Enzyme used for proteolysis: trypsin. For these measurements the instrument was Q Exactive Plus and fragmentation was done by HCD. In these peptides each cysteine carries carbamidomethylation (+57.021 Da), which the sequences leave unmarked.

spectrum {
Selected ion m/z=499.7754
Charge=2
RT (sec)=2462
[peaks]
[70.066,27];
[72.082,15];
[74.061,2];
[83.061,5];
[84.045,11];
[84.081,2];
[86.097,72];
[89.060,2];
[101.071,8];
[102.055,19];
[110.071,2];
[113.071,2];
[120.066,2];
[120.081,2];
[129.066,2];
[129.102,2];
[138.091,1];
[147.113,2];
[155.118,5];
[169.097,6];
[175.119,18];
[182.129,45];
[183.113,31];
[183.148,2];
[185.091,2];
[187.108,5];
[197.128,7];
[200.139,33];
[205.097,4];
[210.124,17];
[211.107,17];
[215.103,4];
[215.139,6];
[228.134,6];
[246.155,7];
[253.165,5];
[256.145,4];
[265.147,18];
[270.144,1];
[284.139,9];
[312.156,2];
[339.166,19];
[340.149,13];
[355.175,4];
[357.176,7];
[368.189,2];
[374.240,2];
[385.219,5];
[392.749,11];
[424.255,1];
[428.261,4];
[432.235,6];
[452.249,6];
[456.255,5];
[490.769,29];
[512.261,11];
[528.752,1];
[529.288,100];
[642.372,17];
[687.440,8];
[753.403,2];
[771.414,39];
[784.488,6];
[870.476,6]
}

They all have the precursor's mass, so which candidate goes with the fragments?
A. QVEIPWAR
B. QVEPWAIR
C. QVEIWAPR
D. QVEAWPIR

A - QVEIPWAR.

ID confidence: 0.99
Peak annotations:
529.288	y4
86.097	imm L/I
771.414	y6
200.139	a2
490.769	precursor-18^2
70.066	imm P
102.055	imm E
339.166	b3-18
175.119	y1
265.147	y4^2
642.372	y5
210.124	b2-18
211.107	b2-17
72.082	imm V
340.149	b3-17
512.261	y4-17
84.045	imm E-18
284.139	int PW
101.071	a1
357.176	b3
246.155	y2
432.235	y3
228.134	b2
452.249	b4-18
870.476	y7
355.175	int PWA
256.145	int PW-28
Further peaks fit a co-eluting peptide: VDPSLLGGLK, charge 2, m/z 499.80; its peaks: y1 147.113, b2 215.103, b3 312.156, y4 374.240, y7 687.440, y8 784.488